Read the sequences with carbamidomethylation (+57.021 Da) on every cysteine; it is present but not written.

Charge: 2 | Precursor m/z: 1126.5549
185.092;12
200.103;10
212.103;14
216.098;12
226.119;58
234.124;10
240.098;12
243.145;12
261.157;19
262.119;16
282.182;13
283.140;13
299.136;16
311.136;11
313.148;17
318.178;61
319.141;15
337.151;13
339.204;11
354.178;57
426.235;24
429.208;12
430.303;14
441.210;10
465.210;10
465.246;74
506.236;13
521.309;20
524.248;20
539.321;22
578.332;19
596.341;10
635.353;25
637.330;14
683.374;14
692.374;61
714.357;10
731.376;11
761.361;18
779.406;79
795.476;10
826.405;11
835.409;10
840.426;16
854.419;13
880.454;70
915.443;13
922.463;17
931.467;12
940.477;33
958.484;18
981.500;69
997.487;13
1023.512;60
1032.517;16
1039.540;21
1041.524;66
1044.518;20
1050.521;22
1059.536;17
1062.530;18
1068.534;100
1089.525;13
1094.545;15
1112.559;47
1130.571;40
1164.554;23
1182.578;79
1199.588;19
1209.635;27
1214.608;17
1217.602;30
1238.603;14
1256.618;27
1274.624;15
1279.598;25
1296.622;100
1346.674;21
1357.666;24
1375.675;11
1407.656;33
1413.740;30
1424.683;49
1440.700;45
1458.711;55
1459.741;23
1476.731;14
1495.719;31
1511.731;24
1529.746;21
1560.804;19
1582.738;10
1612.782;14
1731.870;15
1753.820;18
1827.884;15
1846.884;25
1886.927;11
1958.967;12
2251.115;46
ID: NFSATGNFGFGIDEHIDLGIK, probability 0.90
Modifications: none
Calculated monoisotopic mass: 2251.0909 Da
Precursor error: +1.9 ppm
Explained intensity: 6%
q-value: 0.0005
Measured neutral mass: 2251.095 Da
Identified fragments: 1413.740 -> y13 | 1039.540 -> y9 | 1560.804 -> y14 | 262.119 -> b2 | 1731.870 -> y16 | 430.303 -> y4 | 1886.927 -> y18-NH3 | 234.124 -> a2 | 795.476 -> y7

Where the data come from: Biological source: Saccharomyces cerevisiae. The sample: material: affinity pull-down eluate. Proteins were digested with trypsin. The data come from Orbitrap Fusion Lumos. The software merged each recognised isotope cluster into one peak at charge 1.